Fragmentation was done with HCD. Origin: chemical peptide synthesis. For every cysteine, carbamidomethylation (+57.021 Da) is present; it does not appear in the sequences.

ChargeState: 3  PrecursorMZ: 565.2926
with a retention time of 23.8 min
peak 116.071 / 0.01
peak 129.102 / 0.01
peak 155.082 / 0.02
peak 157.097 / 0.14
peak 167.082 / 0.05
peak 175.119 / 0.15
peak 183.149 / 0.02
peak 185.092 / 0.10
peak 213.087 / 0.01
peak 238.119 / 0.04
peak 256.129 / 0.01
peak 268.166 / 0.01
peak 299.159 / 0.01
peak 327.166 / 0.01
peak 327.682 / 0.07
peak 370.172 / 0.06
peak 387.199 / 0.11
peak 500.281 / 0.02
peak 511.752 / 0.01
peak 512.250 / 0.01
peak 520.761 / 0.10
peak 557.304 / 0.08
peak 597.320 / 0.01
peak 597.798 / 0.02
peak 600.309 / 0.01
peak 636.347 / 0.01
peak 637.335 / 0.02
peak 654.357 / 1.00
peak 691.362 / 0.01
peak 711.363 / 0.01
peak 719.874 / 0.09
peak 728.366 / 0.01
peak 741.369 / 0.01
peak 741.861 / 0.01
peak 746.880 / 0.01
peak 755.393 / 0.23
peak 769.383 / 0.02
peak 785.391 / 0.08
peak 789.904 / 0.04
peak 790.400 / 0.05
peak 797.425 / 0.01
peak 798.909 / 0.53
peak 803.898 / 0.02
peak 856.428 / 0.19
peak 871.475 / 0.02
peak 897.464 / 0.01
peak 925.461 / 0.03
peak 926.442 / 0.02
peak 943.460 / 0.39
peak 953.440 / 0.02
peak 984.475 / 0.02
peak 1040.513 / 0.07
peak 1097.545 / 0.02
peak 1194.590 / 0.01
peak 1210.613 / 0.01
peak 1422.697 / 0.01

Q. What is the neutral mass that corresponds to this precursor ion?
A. 1692.856 Da [(m/z − 1.00728) × 3].

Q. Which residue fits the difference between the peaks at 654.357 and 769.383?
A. Gap of 115.026 observed, consistent with residue mass 115.027 for aspartate (D).

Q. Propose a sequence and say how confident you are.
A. PSAGQRLSQDPGLPDR (secure, 99%)

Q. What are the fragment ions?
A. 175.119 (y1), 387.199 (y3), 500.281 (y4), 557.304 (y5), 654.357 (y6), 327.682 (y6(2+)), 769.383 (y7), 984.475 (y9), 691.362 (y12(2+)), 719.874 (y13(2+)), 755.393 (y14(2+)), 798.909 (y15(2+)), 185.092 (b2), 256.129 (b3), 299.159 (b6(2+)), 797.425 (b8), 1040.513 (b10), 520.761 (b10(2+)), 1194.590 (b12), 597.798 (b12(2+)), 370.172 (y3-NH3), 636.347 (y6-H2O), 637.335 (y6-NH3), 711.363 (y13-NH3(2+)), 746.880 (y14-NH3(2+)), 789.904 (y15-H2O(2+)), 790.400 (y15-NH3(2+)), 167.082 (b2-H2O), 238.119 (b3-H2O), 511.752 (b10-H2O(2+)), 512.250 (b10-NH3(2+)), 157.097 (a2), 155.082 (internal-PG), 213.087 (internal-DP), 268.166 (internal-PGL)

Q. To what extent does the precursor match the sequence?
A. theoretical_mz=565.2921; error=+1.0 ppm.